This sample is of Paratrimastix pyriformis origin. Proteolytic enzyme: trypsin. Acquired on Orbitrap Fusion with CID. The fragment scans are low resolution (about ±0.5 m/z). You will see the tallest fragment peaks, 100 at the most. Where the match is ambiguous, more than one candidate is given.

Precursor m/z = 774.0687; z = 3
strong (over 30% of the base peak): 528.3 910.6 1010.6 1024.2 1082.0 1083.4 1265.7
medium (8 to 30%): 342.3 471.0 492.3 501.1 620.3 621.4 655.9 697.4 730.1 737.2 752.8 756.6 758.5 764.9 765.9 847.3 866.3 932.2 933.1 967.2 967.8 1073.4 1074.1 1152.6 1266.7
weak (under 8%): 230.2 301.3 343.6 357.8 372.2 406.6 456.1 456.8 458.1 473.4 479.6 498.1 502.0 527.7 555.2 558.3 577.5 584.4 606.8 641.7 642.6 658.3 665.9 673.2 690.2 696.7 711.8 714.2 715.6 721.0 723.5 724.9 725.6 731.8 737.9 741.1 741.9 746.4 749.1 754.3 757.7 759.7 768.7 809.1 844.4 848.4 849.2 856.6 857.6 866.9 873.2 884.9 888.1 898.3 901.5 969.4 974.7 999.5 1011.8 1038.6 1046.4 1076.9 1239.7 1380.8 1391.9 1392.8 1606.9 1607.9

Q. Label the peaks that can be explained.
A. y8 (847.3) | y9 +Y (1010.6) | y11 +AA (1152.6) | y12 +L (1265.7) | y13 +D (1380.8) | y15 +PE (1606.9) | y17^2 +GR (910.6) | b1 +[TMT6plex]-A (301.3) | b2 +A (372.2) | b3 +E (501.1) | b4 +G (558.3) | b7^2 +RPE (471.0) | b8^2 +D (528.3) | b10 +LA (1239.7) | b10^2 (620.3) | b11^2 +A (655.9) | b13^2 +YG (765.9) | b15^2 +SN (866.3) | b16^2 +M (932.2) | b17^2 +A (967.8) | b18^2 +L (1024.2) | b19^2 +V (1073.4) | b5-NH3 (697.4) | b8-NH3 (1038.6) | a3 (473.4) | b3 iso1 (502.0) | y8 iso1 (848.4) | y12 iso1 (1266.7) | y15 iso1 (1607.9)

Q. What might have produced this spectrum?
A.
1) [TMT6plex]-AAEGRPEDLAAYGSNMALVR, probability 99%

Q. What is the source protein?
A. Rho GTPase-activating protein 17 (PAPYR_1046, A0ABQ8UU91), residues 661 to 680.

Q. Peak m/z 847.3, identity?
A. m/z 847.3 corresponds to y8, i.e. the last 8 residues (GSNMALVR), charge 1+.

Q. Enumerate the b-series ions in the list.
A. b1, b2, b3, b4, b7, b8, b10, b11, b13, b15, b16, b17, b18 and b19.

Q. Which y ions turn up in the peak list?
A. y8, y9, y11, y12, y13, y15 and y17.